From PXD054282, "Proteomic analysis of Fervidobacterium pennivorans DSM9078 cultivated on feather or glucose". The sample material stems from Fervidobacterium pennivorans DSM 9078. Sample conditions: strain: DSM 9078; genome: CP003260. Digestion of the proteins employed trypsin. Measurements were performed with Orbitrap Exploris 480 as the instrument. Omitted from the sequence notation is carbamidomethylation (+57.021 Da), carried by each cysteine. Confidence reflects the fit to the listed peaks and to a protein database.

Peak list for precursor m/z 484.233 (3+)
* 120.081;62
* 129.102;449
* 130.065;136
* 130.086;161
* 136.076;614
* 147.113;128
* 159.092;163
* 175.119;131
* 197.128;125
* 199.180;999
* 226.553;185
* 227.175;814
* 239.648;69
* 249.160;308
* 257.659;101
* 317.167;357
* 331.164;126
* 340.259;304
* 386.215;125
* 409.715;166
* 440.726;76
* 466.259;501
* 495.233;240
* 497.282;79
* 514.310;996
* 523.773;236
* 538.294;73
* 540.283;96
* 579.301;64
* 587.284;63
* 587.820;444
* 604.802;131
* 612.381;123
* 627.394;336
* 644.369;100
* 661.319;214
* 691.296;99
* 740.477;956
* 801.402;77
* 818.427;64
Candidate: YRGFHVNDWEK
Confidence: fairly high, 90%
Other possibilities: nothing close
PTMs: none
Formula: C67H91N19O18
Bonds covered: 3 of 10
Organism: Fervidobacterium pennivorans
Measured neutral mass: 1449.677 Da
Order not fixed by the main ion series: Y1-H5, V6-D8, W9-E10
Peaks accounted for:
120.081,F immonium
129.102,y1-H2O+
130.086,y1-NH3+
136.076,Y immonium
147.113,y1+
159.092,W immonium
331.164,b5++
495.233,b8++
661.319,b5+
Likely also present: LILIPNRK (2+), giving b2+ 227.175, b3+ 340.259, y4+ 514.310, y5+ 627.394, y6+ 740.477